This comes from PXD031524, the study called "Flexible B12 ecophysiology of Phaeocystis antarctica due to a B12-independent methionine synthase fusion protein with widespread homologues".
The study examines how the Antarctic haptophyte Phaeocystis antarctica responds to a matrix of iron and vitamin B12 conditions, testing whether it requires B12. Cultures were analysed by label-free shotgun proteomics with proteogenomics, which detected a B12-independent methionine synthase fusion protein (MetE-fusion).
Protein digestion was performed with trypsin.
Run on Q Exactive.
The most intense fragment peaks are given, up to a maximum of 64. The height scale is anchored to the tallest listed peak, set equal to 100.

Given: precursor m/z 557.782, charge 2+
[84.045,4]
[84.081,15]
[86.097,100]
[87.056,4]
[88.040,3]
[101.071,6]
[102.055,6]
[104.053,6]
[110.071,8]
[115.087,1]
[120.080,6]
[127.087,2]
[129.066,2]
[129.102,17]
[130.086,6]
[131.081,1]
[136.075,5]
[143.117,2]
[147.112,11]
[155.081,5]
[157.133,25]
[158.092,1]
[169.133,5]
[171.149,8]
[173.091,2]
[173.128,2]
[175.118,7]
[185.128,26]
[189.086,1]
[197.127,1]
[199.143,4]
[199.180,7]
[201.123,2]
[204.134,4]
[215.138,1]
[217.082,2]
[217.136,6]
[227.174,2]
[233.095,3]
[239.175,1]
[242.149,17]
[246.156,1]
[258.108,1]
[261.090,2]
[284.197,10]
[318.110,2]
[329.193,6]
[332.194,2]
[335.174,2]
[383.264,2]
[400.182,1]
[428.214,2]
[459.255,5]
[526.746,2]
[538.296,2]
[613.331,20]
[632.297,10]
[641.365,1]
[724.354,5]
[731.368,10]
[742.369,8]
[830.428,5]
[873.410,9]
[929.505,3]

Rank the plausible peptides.
GAIMEGPPGTGK
Match confidence: very strong

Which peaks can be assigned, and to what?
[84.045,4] immonium E-H2O
[84.081,15] immonium K-NH3
[86.097,100] immonium L/I
[87.056,4] ?
[88.040,3] ?
[101.071,6] a2
[102.055,6] immonium E
[104.053,6] immonium M
[110.071,8] ?
[115.087,1] ?
[120.080,6] ?
[127.087,2] int(GP-CO)
[129.066,2] b2
[129.102,17] y1-H2O
[130.086,6] y1-NH3
[131.081,1] ?
[136.075,5] ?
[143.117,2] ?
[147.112,11] y1
[155.081,5] int(GP)
[157.133,25] ?
[158.092,1] ?
[169.133,5] ?
[171.149,8] ?
[173.091,2] ?
[173.128,2] ?
[175.118,7] ?
[185.128,26] ?
[189.086,1] ?
[197.127,1] ?
[199.143,4] ?
[199.180,7] ?
[201.123,2] ?
[204.134,4] y2
[215.138,1] ?
[217.082,2] ?
[217.136,6] ?
[227.174,2] ?
[233.095,3] int(ME-CO)
[239.175,1] ?
[242.149,17] b3
[246.156,1] ?
[258.108,1] ?
[261.090,2] int(ME)
[284.197,10] ?
[318.110,2] int(MEG)
[329.193,6] ?
[332.194,2] ?
[335.174,2] ?
[383.264,2] ?
[400.182,1] ?
[428.214,2] ?
[459.255,5] y5
[526.746,2] ?
[538.296,2] y6-H2O
[613.331,20] y7
[632.297,10] ?
[641.365,1] ?
[724.354,5] y8-H2O
[731.368,10] ?
[742.369,8] y8
[830.428,5] ?
[873.410,9] y9
[929.505,3] ?
Probably mixed in: AIVVVGNEQGK (2+), giving 185.128 [b2], 284.197 [b3], 332.194 [y3], 383.264 [b4], 632.297 [y6], 731.368 [y7], 929.505 [y9]